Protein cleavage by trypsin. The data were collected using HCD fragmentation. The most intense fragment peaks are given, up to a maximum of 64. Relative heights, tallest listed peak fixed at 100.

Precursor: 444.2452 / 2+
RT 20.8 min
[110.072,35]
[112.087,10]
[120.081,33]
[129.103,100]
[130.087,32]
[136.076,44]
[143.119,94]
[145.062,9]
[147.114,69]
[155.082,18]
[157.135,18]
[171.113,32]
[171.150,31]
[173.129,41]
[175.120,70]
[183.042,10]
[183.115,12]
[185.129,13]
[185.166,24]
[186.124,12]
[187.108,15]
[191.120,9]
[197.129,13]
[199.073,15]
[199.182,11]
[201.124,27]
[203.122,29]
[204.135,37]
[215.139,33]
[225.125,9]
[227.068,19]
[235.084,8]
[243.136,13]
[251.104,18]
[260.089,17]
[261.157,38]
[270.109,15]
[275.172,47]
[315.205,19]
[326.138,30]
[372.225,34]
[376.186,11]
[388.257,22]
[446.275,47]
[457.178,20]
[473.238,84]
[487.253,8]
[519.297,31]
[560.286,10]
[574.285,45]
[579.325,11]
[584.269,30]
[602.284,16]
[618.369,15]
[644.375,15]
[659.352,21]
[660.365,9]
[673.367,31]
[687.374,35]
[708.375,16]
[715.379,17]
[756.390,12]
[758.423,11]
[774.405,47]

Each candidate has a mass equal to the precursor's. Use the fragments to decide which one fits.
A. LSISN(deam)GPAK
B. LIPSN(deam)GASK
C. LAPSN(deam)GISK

Answer: A (LSISN(deam)GPAK). Ion types: b and y; matched: 8 for A, 2 for B and 3 for C.

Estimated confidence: 99%
Fragment ions:
  129.103 y1-H2O
  130.087 y1-NH3
  147.114 y1
  173.129 a2
  183.115 b2-H2O
  201.124 b2
  260.089 SN(deam)G internal
  270.109 N(deam)GP internal
  315.205 y3
  372.225 y4
  487.253 y5
  574.285 y6
  687.374 y7
  756.390 y8-H2O
  774.405 y8